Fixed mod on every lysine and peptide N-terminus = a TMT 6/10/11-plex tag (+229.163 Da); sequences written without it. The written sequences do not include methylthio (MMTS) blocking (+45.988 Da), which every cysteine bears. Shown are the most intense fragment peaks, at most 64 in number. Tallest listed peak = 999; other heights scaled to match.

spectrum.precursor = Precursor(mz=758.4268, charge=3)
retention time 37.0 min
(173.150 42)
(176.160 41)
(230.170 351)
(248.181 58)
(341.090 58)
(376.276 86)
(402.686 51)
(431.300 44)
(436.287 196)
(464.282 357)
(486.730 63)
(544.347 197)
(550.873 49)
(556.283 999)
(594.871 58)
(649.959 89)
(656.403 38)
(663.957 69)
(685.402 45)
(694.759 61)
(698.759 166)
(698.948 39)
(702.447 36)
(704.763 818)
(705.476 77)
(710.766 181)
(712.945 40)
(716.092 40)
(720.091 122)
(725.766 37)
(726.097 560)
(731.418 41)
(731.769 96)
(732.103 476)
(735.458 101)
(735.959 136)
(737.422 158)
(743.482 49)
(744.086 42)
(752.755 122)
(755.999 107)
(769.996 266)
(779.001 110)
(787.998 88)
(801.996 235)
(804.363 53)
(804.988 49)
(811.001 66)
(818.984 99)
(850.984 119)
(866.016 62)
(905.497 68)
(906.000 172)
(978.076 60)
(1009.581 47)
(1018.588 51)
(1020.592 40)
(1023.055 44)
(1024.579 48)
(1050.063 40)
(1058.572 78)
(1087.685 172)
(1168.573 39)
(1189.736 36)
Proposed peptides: {"PHPY(+79.97)PALTPEQKK": "99%"}
PTMs: phosphorylation on Y4 | Calculated mass: 2272.2589 Da | Precursor error: -0.2 ppm | Matched intensity: 25% | Organism: Mus musculus | Precursor neutral mass: 2272.259 Da | Residues whose order the peaks leave open: P1-H2, P3-Y4, P5-A6, P9-E10, Q11-K12
Fragment assignments: y1 at 376.276; y3 2+ at 431.300; y5 at 1087.685; y5 2+ at 544.347; y6 2+ at 594.871; y9 2+ at 735.458; y11 2+ at 905.497; b2 at 464.282; b4 at 804.363; b4 2+ at 402.686; b6 2+ at 486.730; b8-H2O at 1168.573; a2 at 436.287; precursor-H3PO4 3+ at 725.766; precursor-NH3 3+ at 752.755; whole tag at 230.170; y9 2+ isotope at 735.959

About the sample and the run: Sample source (organism): Mus musculus. Conditions of this sample: strain: C57BL/6J; material: quadriceps muscle; extract: TiO2 phosphopeptide enrichment (acetyl-lysine flow-through); sex: male; mixed groups: young, aged, aged + Corylin, pooled reference. Peptides were generated by digestion with trypsin. Spectra were acquired on Orbitrap Fusion Lumos.